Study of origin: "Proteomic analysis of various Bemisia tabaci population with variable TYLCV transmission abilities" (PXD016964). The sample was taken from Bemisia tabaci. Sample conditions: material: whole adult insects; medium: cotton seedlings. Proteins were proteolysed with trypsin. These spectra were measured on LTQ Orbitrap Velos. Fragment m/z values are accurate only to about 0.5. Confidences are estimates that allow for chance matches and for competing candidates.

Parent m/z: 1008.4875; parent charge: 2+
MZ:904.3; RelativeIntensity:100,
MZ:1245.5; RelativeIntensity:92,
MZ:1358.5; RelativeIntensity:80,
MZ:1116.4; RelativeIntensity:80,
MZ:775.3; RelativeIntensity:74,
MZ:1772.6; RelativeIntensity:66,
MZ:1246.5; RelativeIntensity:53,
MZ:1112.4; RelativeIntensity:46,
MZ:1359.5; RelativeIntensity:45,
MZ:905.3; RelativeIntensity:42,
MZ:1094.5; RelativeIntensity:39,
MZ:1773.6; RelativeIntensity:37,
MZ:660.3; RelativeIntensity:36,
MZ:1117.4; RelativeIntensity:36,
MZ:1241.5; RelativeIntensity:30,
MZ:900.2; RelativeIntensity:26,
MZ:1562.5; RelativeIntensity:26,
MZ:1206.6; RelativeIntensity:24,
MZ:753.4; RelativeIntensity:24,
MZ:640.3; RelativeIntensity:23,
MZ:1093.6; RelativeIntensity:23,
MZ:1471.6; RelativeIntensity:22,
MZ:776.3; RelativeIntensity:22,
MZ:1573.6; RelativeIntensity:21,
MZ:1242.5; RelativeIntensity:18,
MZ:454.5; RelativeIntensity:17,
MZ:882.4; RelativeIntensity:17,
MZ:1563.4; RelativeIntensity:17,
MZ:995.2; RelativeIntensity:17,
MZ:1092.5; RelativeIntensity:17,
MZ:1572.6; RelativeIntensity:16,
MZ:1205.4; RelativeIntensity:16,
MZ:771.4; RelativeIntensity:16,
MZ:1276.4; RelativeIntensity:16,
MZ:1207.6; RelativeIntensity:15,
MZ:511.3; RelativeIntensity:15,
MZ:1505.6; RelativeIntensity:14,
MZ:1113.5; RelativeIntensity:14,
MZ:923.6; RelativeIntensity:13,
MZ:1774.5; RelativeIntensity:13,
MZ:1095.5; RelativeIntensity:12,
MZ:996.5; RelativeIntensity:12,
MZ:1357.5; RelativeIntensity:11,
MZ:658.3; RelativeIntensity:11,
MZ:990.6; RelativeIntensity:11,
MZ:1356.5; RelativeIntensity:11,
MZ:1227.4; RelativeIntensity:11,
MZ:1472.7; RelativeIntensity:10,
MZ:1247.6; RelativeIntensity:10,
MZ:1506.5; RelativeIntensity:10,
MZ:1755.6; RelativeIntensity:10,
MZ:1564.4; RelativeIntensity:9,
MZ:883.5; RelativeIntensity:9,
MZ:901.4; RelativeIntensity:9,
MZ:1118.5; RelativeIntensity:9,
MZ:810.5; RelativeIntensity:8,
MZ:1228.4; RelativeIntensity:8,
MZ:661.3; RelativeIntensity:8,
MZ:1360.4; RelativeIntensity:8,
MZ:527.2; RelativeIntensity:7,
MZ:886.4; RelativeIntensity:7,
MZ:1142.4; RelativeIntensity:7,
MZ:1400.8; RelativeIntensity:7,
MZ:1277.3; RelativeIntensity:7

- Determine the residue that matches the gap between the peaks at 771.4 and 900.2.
  Observed 128.8, residue mass 129.0, matched to glutamate (E).

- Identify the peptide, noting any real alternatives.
  AEDGATLLELVEDC(mmts)GPLPK (high)

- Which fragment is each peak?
  904.3 = y8, 1245.5 = y11, 1358.5 = y12, 1116.4 = y10, 775.3 = y7, 1772.6 = b17, 1246.5 = y11 M+1, 1112.4 = b11, 1359.5 = y12 M+1, 905.3 = y8 M+1, 1094.5 = b11-H2O, 1773.6 = b17 M+1, 660.3 = y6, 1117.4 = y10 M+1, 1241.5 = b12, 900.2 = b9, 1562.5 = b15, 753.4 = b8-H2O, 640.3 = b7-H2O, 1471.6 = y13, 776.3 = y7 M+1, 1242.5 = b12 M+1, 882.4 = b9-H2O, 1563.4 = b15 M+1, 1572.6 = y14, 771.4 = b8, 511.3 = y5, 1505.6 = b14, 1113.5 = b11 M+1, 1095.5 = b11-H2O M+1, 658.3 = b7, 1356.5 = b13, 1227.4 = y11-H2O, 1472.7 = y13 M+1, 1506.5 = b14 M+1, 883.5 = b9-H2O M+1, 661.3 = y6 M+1, 527.2 = b6-H2O, 886.4 = y8-H2O